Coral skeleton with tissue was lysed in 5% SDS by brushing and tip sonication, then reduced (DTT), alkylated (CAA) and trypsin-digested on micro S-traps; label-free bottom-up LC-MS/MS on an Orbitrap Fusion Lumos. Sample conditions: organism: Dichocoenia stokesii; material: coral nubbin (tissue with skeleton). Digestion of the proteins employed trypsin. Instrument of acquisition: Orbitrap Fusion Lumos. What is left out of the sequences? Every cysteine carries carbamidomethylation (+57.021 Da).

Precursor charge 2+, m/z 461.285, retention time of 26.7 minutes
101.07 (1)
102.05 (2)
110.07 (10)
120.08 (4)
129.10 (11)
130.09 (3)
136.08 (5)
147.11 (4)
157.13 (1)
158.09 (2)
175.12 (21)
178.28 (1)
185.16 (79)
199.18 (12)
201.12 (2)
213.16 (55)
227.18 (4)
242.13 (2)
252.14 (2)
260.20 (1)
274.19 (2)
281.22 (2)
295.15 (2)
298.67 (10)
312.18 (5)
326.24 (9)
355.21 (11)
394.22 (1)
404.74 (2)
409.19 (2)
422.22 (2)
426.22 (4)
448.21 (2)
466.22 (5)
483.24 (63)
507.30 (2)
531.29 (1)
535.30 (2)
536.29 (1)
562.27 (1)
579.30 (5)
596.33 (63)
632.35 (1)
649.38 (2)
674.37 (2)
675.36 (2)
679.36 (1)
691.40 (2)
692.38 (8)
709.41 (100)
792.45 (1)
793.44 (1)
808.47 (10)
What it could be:
1) LVLLGNHR: confident, 99%
Modifications: none
Molecular formula: C41H72N14O10
Theoretical neutral mass: 920.5556 Da
Measured neutral mass: 920.555 Da
Ion assignments:
110.07 → imm. H
158.09 → y1-NH3
175.12 → y1
185.16 → a2
199.18 → int(LL-CO)
213.16 → b2
227.18 → int(LL)
242.13 → y4^2
295.15 → y2-NH3
298.67 → y5^2
312.18 → y2
326.24 → b3
355.21 → y6^2
404.74 → y7^2
409.19 → y3-NH3
422.22 → int(LGNH)
426.22 → y3
466.22 → y4-NH3
483.24 → y4
579.30 → y5-NH3
596.33 → y5
692.38 → y6-NH3
709.41 → y6
808.47 → y7